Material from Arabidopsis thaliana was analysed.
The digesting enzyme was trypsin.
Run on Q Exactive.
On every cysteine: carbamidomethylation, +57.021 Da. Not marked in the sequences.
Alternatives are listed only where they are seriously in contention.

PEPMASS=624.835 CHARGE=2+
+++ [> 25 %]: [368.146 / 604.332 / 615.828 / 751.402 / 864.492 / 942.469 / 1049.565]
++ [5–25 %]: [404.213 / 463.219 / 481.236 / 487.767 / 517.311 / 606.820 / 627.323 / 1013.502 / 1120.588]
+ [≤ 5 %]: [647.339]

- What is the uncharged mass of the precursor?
  The neutral mass is 1247.655 Da, from (m/z − 1.00728) × 2.

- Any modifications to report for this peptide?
  Negative.

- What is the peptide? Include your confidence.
  QAGQLFSLDAAK (prob. 99%)

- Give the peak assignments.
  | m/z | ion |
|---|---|
| 404.21 | y(4) |
| 463.22 | internal FSLD |
| 481.24 | b(5)-NH3 |
| 487.77 | y(9)-H2O 2+ |
| 604.33 | y(6) |
| 615.83 | prec-H2O 2+ |
| 627.32 | b(6)-H2O |
| 751.40 | y(7) |
| 864.49 | y(8) |
| 942.47 | b(9)-H2O |
| 1013.50 | b(10)-H2O |
| 1049.57 | y(10) |
| 1120.59 | y(11) |

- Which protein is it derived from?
  Translocase of chloroplast 159, chloroplastic (TOC159, O81283), residues 827 to 838.

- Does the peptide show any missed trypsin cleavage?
  No, none.

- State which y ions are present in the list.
  y4, y6, y7, y8, y10 and y11.